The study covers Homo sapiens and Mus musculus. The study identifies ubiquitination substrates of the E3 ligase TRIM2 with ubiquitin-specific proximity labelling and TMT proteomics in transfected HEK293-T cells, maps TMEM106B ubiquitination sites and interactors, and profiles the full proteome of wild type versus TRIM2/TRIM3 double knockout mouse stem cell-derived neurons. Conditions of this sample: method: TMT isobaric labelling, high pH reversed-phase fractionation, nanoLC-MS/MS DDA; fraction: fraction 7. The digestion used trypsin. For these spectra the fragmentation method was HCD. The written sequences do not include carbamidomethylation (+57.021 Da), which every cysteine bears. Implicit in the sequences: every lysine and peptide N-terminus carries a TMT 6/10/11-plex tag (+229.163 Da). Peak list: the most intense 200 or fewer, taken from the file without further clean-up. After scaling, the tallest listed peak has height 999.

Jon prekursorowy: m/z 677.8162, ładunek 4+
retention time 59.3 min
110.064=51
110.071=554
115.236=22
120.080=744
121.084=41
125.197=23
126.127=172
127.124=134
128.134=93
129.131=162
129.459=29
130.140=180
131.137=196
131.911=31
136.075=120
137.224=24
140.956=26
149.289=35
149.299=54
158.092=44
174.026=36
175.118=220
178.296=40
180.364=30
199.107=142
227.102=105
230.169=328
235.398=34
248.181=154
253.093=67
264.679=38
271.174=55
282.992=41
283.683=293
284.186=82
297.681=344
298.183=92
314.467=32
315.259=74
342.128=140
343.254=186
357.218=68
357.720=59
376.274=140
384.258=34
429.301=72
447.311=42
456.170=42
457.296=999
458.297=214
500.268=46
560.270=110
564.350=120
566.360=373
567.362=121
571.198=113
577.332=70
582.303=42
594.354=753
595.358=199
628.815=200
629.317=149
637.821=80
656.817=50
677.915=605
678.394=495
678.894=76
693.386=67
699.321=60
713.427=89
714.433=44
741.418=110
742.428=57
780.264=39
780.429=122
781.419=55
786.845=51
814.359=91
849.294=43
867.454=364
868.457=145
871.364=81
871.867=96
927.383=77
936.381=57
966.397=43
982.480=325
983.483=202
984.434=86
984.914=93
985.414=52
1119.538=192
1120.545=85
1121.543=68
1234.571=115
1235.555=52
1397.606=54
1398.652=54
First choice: INHFPEDNDYDHDSSEYLLR, 99%
Modified residues: only the fixed ones; Chemical formula: C116[13C]4H171N30[15N]O41; Mass error: +0.1 ppm; Explained intensity: 72%; Backbone bonds with an ion: 14 of 19; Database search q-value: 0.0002; Measured neutral mass: 2707.236 Da; Residues whose order the peaks leave open: P5-E6, D7-D9, Y17-L19
What each peak is: 110.071 H immonium, 120.080 F immonium, 121.084 F immonium isotope, 126.127 tag reporter, 127.124 tag reporter, 128.134 tag reporter, 129.131 tag reporter, 130.140 tag reporter, 131.137 tag reporter, 136.075 Y immonium, 158.092 y1-NH3, 175.118 y1, 199.107 internal-PE-CO, 227.102 internal-PE, 230.169 cleaved tag, 253.093 internal-DH, 271.174 y2-NH3, 297.681 b3 2+, 298.183 b3 2+ isotope, 315.259 a1, 342.128 internal-PED, 343.254 b1, 384.258 y3-NH3, 429.301 a2, 456.170 internal-PEDN, 457.296 b2, 458.297 b2 isotope, 560.270 y9 2+, 564.350 y4, 566.360 a3, 567.362 a3 isotope, 571.198 internal-PEDND, 577.332 b3-NH3, 594.354 b3, 595.358 b3 isotope, 693.386 y5, 699.321 y11 2+, 713.427 a4, 714.433 a4 isotope, 741.418 b4, 742.428 b4 isotope, 780.429 y6, 786.845 b11-NH3 2+, 867.454 y7, 868.457 y7 isotope, 871.364 y14 2+, 871.867 y14 2+ isotope, 927.383 y15-NH3 2+, 982.480 y8, 983.483 y8 isotope, 1119.538 y9, 1120.545 y9 isotope, 1121.543 y9 2nd isotope, 1234.571 y10